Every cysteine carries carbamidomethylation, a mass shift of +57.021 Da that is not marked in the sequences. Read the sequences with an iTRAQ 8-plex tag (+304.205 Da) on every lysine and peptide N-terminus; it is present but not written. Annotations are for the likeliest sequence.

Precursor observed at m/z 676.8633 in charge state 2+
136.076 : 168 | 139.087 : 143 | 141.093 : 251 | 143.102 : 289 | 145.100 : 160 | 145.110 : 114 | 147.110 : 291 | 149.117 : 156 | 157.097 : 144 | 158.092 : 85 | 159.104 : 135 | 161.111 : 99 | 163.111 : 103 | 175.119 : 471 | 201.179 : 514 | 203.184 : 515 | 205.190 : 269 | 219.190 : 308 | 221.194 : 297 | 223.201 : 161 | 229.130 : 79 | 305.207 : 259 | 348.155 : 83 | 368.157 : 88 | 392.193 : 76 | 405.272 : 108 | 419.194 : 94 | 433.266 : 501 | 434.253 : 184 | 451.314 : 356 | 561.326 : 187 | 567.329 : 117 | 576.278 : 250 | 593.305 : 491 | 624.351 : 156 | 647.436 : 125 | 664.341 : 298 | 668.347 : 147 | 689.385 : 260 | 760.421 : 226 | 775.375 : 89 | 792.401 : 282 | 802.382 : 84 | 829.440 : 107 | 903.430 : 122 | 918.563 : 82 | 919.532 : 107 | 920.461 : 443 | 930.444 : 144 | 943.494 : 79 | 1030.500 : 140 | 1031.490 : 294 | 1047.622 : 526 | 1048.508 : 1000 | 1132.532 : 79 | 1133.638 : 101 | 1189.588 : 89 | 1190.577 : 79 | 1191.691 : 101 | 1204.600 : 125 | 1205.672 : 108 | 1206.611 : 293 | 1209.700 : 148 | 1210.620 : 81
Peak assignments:
* 175.119 = y1
* 593.305 = y5
* 664.341 = y6
* 792.401 = y7
* 920.461 = y8
* 433.266 = b1
* 561.326 = b2
* 689.385 = b3
* 760.421 = b4
* 158.092 = y1-NH3
* 229.130 = y2-NH3
* 392.193 = y3-NH3
* 576.278 = y5-NH3
* 775.375 = y7-NH3
* 903.430 = y8-NH3
* 405.272 = a1
* 668.347 = parent-NH3++
* 348.155 = internal PSY
* 419.194 = internal APSY
* 136.076 = imm Y
Best match: QQQAPSYAR (confidence 0.99)
Monoisotopic mass: 1351.7151 Da
Explained intensity: 33%
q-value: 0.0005
Order taken from the database: P5-A8

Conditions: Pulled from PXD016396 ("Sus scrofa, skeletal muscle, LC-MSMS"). The sample under study is from Sus scrofa domesticus. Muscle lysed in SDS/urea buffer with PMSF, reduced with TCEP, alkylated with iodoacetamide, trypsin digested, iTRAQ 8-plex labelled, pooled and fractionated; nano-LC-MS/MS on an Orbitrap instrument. The protease used was trypsin. Instrument: Orbitrap Fusion; fragmentation: HCD.